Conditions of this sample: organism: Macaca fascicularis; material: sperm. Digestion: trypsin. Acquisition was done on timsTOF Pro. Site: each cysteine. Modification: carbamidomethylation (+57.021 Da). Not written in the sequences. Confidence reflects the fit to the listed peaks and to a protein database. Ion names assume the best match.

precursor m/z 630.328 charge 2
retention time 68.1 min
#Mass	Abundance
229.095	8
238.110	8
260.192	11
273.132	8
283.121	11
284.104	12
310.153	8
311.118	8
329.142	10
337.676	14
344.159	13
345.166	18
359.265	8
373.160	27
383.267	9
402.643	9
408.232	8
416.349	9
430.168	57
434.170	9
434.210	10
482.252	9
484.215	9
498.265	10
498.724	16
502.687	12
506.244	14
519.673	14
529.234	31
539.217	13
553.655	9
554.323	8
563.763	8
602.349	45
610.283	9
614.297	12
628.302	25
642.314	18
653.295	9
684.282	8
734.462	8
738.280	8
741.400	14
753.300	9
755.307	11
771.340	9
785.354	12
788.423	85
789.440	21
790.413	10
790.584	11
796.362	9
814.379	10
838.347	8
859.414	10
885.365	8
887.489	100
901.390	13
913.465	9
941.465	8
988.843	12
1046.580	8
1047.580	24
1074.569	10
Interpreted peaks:
y2+	260.192
a2+	345.166
y3+	359.265
b2+	373.160
WNE internal	430.168
VWNE internal	529.234
y5+	602.349
y6+	788.423
y7+	887.489
b6+	901.390
Sequence: WWVWNEVIK
ID confidence: 90%
Lower-ranked matches: WWVWNEVLK (5%)
Modified residues: none
Molecular formula: C64H86N14O13
Monoisotopic mass: 1258.6499 Da
Explained intensity: 40%
Cleavages seen: 5 of 8
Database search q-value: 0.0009
Order not fixed by the main ion series: N5-E6, I8-K9